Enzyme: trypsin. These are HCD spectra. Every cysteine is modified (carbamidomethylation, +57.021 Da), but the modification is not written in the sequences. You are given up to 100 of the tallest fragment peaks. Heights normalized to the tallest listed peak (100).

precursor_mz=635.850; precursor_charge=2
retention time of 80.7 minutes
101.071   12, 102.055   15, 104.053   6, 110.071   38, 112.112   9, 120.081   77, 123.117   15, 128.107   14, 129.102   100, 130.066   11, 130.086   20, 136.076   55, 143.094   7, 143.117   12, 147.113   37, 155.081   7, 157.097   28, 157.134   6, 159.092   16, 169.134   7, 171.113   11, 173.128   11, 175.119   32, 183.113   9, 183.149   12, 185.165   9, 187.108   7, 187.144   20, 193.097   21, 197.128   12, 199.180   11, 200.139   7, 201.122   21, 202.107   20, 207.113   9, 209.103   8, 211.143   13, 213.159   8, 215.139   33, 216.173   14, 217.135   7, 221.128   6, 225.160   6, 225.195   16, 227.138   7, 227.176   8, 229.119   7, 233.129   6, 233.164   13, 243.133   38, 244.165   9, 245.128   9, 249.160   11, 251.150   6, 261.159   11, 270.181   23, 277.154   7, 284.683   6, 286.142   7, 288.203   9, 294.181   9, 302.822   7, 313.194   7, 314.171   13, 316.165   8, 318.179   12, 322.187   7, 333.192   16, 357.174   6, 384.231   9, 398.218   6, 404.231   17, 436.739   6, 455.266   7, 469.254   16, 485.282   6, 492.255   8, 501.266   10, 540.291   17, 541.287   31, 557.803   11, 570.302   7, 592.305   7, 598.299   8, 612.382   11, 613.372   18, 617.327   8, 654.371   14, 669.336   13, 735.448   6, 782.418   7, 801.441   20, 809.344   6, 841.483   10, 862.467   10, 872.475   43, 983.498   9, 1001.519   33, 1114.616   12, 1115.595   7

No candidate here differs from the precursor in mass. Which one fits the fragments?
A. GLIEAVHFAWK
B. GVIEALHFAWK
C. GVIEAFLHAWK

C

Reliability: high, 99%
Assigned peaks: y1 at 147.113; y2 at 333.192; y3 at 404.231; y4 at 541.287; y5 at 654.371; y6 at 801.441; y7 at 872.475; y7^2 at 436.739; y8 at 1001.519; y8^2 at 501.266; y9 at 1114.616; y9^2 at 557.803; b2 at 157.097; b3 at 270.181; b6 at 617.327; y1-NH3 at 130.086; y2-NH3 at 316.165; y8-H2O at 983.498; y8-H2O^2 at 492.255; a2 at 129.102; IEA internal at 314.171; LHA internal at 322.187; FLH internal at 398.218; AFLH internal at 469.254; imm. E at 102.055; imm. H at 110.071; imm. F at 120.081; imm. W at 159.092